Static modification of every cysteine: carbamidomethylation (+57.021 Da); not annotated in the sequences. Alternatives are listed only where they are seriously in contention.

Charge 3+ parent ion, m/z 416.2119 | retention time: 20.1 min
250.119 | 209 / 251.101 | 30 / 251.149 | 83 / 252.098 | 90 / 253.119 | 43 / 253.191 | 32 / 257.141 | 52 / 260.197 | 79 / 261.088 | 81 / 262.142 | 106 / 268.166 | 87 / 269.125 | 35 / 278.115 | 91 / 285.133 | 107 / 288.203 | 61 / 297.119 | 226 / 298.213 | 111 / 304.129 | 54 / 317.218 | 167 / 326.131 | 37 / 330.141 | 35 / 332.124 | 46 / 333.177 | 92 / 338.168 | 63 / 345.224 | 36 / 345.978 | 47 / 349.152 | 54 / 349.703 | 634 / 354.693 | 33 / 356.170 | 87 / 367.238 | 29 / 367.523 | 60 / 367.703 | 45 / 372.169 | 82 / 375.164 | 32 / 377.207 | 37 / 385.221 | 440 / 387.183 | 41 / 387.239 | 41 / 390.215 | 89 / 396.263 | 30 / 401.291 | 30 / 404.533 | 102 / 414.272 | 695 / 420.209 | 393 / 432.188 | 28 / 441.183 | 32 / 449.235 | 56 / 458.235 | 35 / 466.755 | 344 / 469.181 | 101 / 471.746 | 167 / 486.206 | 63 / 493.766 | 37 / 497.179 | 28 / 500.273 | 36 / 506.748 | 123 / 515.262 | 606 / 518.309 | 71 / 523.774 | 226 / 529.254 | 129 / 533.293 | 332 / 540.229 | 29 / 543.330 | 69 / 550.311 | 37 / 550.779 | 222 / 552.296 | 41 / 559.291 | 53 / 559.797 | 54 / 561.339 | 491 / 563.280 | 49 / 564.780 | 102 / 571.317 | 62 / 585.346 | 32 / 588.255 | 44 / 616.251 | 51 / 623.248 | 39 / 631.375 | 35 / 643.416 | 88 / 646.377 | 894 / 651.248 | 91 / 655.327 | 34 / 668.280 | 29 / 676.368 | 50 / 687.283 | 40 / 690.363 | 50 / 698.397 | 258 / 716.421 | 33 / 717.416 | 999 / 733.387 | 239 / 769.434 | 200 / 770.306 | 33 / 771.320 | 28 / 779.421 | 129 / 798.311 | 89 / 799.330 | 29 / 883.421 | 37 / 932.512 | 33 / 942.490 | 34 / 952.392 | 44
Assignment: EANYAHFPGLK (confidence 0.99)
Modifications: none
Chemical formula: C58H83N15O16
Precursor error: -0.3 ppm
Intensity explained: 42%
Bonds covered: 9 of 10
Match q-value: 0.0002
From protein: Pyruvate dehydrogenase complex, E1 component, pyruvate dehydrogenase, beta subunit (pdhB, Q1D8Y7)
Organism: Myxococcus xanthus
Observed mass: 1245.614 Da
Order taken from the database: L10-K11
Fragment assignments: 414.272: y4, 349.703: y6++, 515.262: y9-NH3++, 561.339: y5, 385.221: y7++, 466.755: y8++, 698.397: y6, 523.774: y9++, 297.119: b3-H2O, 550.779: y10-NH3++, 769.434: y7, 317.218: y3, 356.170: internal AHF, 268.166: internal PGL, 372.169: internal YAH, 260.197: y2, 486.206: internal NYAH, 559.797: y10++ 13C, 349.152: internal ANY, 559.291: y10++, 458.235: y8-NH3++, 396.263: y4-H2O, 668.280: b6-H2O

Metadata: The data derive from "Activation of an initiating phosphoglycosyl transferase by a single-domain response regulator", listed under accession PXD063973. Organism: Myxococcus xanthus DK 1622. Sample details: strain: DK1622 background; material: cells. The digesting enzyme was trypsin. Which instrument and fragmentation? Orbitrap Exploris 480 and HCD.